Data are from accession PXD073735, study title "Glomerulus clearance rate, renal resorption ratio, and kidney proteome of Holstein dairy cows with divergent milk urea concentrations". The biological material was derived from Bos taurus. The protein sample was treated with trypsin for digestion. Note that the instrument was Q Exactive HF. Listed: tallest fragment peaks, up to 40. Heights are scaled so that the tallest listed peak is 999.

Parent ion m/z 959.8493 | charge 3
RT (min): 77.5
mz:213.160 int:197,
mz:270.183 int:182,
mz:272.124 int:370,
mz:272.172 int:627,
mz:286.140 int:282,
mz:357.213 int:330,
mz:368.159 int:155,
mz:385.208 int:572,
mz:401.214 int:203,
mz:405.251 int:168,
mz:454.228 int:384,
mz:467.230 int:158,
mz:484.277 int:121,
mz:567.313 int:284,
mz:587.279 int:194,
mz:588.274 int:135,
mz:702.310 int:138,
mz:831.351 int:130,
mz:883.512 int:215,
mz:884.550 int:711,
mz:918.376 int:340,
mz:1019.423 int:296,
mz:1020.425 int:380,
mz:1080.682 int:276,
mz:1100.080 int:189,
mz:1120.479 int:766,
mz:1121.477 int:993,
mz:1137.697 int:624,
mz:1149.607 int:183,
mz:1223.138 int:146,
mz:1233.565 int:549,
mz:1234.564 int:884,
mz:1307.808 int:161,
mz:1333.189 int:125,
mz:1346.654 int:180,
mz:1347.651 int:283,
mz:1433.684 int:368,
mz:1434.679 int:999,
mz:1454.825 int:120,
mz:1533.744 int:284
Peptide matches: {"IVGYFVSGC(pam)DPTIM(ox)GIGPVPAISGALKK": "good"}
Elemental formula: C131H213N31O37S2
Precursor error: +2.8 ppm
Share of listed intensity explained: 25%
Protein's organism: Bos taurus
Observed mass: 2876.526 Da
Annotated peaks:
mz:213.160 int:197 "b2",
mz:270.183 int:182 "b3",
mz:272.124 int:370 "?",
mz:272.172 int:627 "?",
mz:286.140 int:282 "?",
mz:357.213 int:330 "?",
mz:368.159 int:155 "internal GYF",
mz:385.208 int:572 "?",
mz:401.214 int:203 "?",
mz:405.251 int:168 "?",
mz:454.228 int:384 "?",
mz:467.230 int:158 "internal VGYF",
mz:484.277 int:121 "?",
mz:567.313 int:284 "?",
mz:587.279 int:194 "?",
mz:588.274 int:135 "?",
mz:702.310 int:138 "?",
mz:831.351 int:130 "?",
mz:883.512 int:215 "y18^2+",
mz:884.550 int:711 "y9",
mz:918.376 int:340 "?",
mz:1019.423 int:296 "?",
mz:1020.425 int:380 "?",
mz:1080.682 int:276 "y11",
mz:1100.080 int:189 "y22^2+",
mz:1120.479 int:766 "?",
mz:1121.477 int:993 "?",
mz:1137.697 int:624 "y12",
mz:1149.607 int:183 "y23^2+",
mz:1223.138 int:146 "y24^2+",
mz:1233.565 int:549 "?",
mz:1234.564 int:884 "?",
mz:1307.808 int:161 "y14",
mz:1333.189 int:125 "y26^2+",
mz:1346.654 int:180 "?",
mz:1347.651 int:283 "?",
mz:1433.684 int:368 "?",
mz:1434.679 int:999 "?",
mz:1454.825 int:120 "y15",
mz:1533.744 int:284 "?"
Looks chimeric with: VDGLVSLLTTSEDADEPR (2+, m/z 958.98): b3 272.124, y2 272.172, b4 385.208, y3 401.214, b5 484.277, y5 587.279, y7 831.351, y8 918.376, y9 1019.423, y10 1120.479, y11 1233.565